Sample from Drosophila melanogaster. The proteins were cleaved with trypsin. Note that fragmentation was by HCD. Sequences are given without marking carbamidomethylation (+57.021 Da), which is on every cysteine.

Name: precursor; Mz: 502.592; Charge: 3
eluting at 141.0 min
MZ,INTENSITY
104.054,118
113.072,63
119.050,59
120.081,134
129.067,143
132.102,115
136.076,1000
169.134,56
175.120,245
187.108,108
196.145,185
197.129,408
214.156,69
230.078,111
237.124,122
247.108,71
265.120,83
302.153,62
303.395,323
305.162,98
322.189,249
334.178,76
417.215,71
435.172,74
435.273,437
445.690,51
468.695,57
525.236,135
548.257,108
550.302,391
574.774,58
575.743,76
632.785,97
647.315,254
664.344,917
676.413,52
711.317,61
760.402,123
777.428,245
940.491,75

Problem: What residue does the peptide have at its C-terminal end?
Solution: Arginine, i.e. R.

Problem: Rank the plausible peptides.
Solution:
#1 LGMYTYLNDLFR - secure

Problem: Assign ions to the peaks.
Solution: y1+ at 175.12, y2+ at 322.19, y3+ at 435.27, y4+ at 550.30, y5+ at 664.34, y6+ at 777.43, y7+ at 940.49, b3+ at 302.15, y2-NH3+ at 305.16, y5-NH3+ at 647.32, y6-NH3+ at 760.40, b5-H2O+ at 548.26, b6-H2O+ at 711.32, internal ND at 230.08, internal YT-CO at 237.12, internal YT-H2O at 247.11, internal YT at 265.12, immonium M at 104.05, immonium F at 120.08, immonium Y at 136.08

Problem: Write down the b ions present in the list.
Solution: b3.

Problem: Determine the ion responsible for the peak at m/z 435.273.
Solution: The peak at m/z 435.273 belongs to y3+, i.e. the last 3 residues (LFR), charge 1+.

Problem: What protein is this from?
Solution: Mitochondrial 2-oxoglutarate/malate carrier protein (Dmel\CG1907, Q9VAJ9), residues 95 to 106.